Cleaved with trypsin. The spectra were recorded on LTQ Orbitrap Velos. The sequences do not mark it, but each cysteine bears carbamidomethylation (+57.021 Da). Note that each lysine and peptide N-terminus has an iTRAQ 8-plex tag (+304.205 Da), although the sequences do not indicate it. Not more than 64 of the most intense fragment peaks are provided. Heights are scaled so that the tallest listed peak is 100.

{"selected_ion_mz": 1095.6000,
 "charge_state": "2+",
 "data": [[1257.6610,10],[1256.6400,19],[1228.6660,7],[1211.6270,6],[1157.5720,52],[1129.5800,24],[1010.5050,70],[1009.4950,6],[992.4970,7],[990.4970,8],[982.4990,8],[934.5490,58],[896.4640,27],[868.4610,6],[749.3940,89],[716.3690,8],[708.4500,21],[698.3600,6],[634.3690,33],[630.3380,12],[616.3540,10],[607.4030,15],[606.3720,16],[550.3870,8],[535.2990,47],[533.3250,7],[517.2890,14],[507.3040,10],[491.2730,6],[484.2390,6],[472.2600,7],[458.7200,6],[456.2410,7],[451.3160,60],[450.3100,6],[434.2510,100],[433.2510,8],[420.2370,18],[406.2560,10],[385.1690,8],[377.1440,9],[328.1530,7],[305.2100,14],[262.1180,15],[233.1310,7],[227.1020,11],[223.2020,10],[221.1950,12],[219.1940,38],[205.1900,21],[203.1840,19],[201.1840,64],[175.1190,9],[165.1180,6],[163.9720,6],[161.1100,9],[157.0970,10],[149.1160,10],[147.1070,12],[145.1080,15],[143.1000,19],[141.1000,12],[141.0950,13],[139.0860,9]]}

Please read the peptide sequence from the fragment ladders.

The neutral mass calculated from the precursor m/z 1095.6000 and charge 2+ is 2189.185 Da.

y series, reading in from the C-terminus, initial value water plus a proton (19.018):
y1 451.3160: +432.2982 = K(+304.21)
y2 550.3870: +99.0710 = V
y3 607.4030: +57.0160 = G
y4 708.4500: +101.0470 = T
y6 934.5490: +226.0990 = a gap that could be E + P
The whole peptide (MH+) lies 1255.64 above the last y ion, matching an unresolved gap

Start at 1.007 (a proton) and follow the b series from the N-terminus:
b1 434.2510: +433.2437 = E with the terminal +304.21
b2 535.2990: +101.0480 = T
b3 634.3690: +99.0700 = V
b4 749.3940: +115.0250 = D
b5 896.4640: +147.0700 = F
b6 1010.5050: +114.0410 = N
b7 1157.5720: +147.0670 = F
b8 1256.6400: +99.0680 = V

These steps get as far as ETVDFNFV<226.0990>TGVK, leaving the gaps open.

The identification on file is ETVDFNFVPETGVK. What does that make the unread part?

The gap of 226.0990 is PE, calculated 226.095.
Total: 2189.183 Da calculated, 2189.185 Da from the precursor.

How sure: 0.99
Ions assigned: 451.32 y1, 550.39 y2, 607.40 y3, 708.45 y4, 934.55 y6, 434.25 b1, 535.30 b2, 634.37 b3, 749.39 b4, 896.46 b5, 1010.51 b6, 1157.57 b7, 1256.64 b8, 517.29 b2-H2O, 616.35 b3-H2O, 992.50 b6-H2O, 406.26 a1, 507.30 a2, 606.37 a3, 1129.58 a7, 157.10 internal GV, 227.10 internal PE, 262.12 internal FN, 377.14 internal DFN, 385.17 internal PETG, 484.24 internal PETGV, 305.21 tag ion